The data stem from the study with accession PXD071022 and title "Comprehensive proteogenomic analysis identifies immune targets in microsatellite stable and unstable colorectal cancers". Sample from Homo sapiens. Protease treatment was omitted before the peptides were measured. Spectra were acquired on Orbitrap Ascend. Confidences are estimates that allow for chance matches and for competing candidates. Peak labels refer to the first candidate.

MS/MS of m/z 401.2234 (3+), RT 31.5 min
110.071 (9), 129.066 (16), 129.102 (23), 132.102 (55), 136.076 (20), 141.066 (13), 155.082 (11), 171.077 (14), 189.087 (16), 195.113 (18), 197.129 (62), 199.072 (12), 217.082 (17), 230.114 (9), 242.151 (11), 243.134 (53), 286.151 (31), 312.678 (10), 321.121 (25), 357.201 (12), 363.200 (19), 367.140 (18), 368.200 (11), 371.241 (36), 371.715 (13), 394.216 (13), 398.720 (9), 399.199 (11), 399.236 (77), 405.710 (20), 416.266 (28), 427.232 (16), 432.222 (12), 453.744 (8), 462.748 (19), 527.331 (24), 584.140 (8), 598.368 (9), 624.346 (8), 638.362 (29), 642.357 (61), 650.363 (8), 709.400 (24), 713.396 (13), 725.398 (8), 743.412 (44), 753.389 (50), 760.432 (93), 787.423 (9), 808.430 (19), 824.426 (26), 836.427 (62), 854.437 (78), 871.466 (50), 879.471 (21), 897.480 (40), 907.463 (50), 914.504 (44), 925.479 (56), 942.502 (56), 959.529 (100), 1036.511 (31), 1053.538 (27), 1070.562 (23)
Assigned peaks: 132.102 y1+ +L; 286.151 b2+ +RE; 399.236 b3+ +I; 527.331 b4+ +K; 642.357 b5+ +D; 743.412 b6+ +T; 871.466 b7+ +Q; 942.502 b8+ +A; 1070.562 b9+ +Q; 242.151 y2-H2O+; 243.134 y2-NH3+; 624.346 b5-H2O+; 312.678 b5-H2O++; 725.398 b6-H2O+; 363.200 b6-H2O++; 854.437 b7-NH3+; 427.232 b7-H2O++; 925.479 b8-NH3+; 462.748 b8-H2O++; 1053.538 b9-NH3+; 371.241 a3+; 914.504 a8+; 189.087 int. DT-CO; 199.072 int. DT-H2O; 217.082 int. DT; 230.114 int. TQ
Leading candidate: REIKDTQAQL
Assignment confidence: very strong
Close rivals: none in contention
Mods: none | Elemental formula: C50H88N16O18 | Calculated monoisotopic mass: 1200.6463 Da | Precursor error: +1.8 ppm | Explained intensity: 47% | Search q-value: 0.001 | Taxon: Homo sapiens | Observed mass: 1200.648 Da